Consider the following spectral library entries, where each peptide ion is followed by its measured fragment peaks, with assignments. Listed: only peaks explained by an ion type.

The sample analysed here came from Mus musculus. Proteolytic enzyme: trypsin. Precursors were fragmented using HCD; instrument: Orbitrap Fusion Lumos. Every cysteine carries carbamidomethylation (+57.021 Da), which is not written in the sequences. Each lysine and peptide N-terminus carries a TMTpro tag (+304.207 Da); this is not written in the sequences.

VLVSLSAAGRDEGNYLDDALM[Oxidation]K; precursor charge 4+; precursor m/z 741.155
136.076/0.427 <Imm-Y>
267.682/0.287 <y2-CH4SO^2>
299.681/0.136 <y2^2>
305.214/0.189 <cleaved tag>
324.224/0.074 <y3-CH4SO^2>
356.224/0.091 <y3^2>
404.284/0.261 <b1>
451.320/1.000 <y1>
517.368/0.194 <b2>
534.359/0.457 <y2-CH4SO>
598.355/0.745 <y2>
616.436/0.197 <b3>
629.892/0.079 <b10^2>
647.439/0.084 <y3-CH4SO>
685.457/0.202 <b4-H2O>
687.406/0.109 <b11^2>
703.468/0.177 <b4>
711.438/0.151 <y3>
751.935/0.117 <b12^2>
780.434/0.086 <b13^2>
782.476/0.070 <y4>
837.461/0.748 <b14^2>
903.584/0.091 <b6>
910.481/0.067 <b15-NH3^2>
918.992/0.591 <b15^2>
975.538/0.148 <b16^2>
1033.045/0.115 <b17^2>
1033.550/0.187 <b17^2 iso1>
1090.559/0.573 <b18^2>
1126.085/0.240 <b19^2>
Match probability: 99%

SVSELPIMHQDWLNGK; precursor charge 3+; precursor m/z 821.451
110.071/0.558 <Imm-H>
159.092/0.086 <Imm-W>
183.149/0.110 <LP-CO internal>
211.144/0.136 <LP internal>
241.112/0.067 <MH-CO internal>
244.093/0.065 <QD internal>
266.125/0.147 <HQ internal>
269.107/0.156 <MH internal>
305.214/0.133 <cleaved tag>
381.152/0.154 <HQD internal>
392.247/0.201 <b1>
451.321/0.379 <y1>
491.315/0.200 <b2>
508.342/0.452 <y2>
512.193/0.123 <MHQD internal>
578.349/0.107 <b3>
622.385/0.723 <y3>
649.860/0.111 <b9^2>
651.349/0.067 <y8^2>
679.393/0.095 <a4>
689.381/0.085 <b4-H2O>
707.391/1.000 <b4>
713.888/0.087 <b10^2>
714.389/0.097 <b10^2 iso1>
722.330/0.112 <PIMHQD internal>
735.469/0.386 <y4>
771.402/0.368 <b11^2>
771.904/0.431 <b11^2 iso1>
864.444/0.062 <b12^2>
917.528/0.168 <b6>
921.553/0.267 <y5>
1030.611/0.473 <b7>
1036.576/0.282 <y6>
1147.604/0.099 <y7-NH3>
1161.654/0.280 <b8>
1164.633/0.137 <y7>
1301.690/0.098 <y8>
Match probability: 99%

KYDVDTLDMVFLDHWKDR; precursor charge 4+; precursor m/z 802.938
110.071/0.097 <Imm-H>
120.081/0.181 <Imm-F>
159.092/0.088 <Imm-W>
175.119/0.361 <y1>
305.214/0.114 <cleaved tag>
369.262/0.137 <b1^2>
508.307/0.530 <b3^2>
514.783/0.075 <y5-NH3^2>
523.297/1.000 <y5^2>
557.845/0.089 <b4^2>
615.356/0.330 <b5^2>
665.878/0.102 <b6^2>
710.888/0.112 <y8^2>
779.936/0.796 <b8^2>
798.439/0.089 <prec-H2O^4>
798.682/0.124 <prec-NH3^4>
825.943/0.286 <y10^2>
836.448/0.097 <b9-H2O^2>
845.453/0.307 <b9^2>
894.987/0.163 <b10^2>
908.526/0.112 <y4>
968.523/0.092 <b11^2>
990.520/0.143 <y13^2>
1012.201/0.258 <b17^3>
1045.587/0.430 <y5>
1082.572/0.105 <b13^2>
1097.569/0.073 <y15^2>
1160.614/0.092 <y6>
1420.765/0.085 <y8>
Match probability: 99%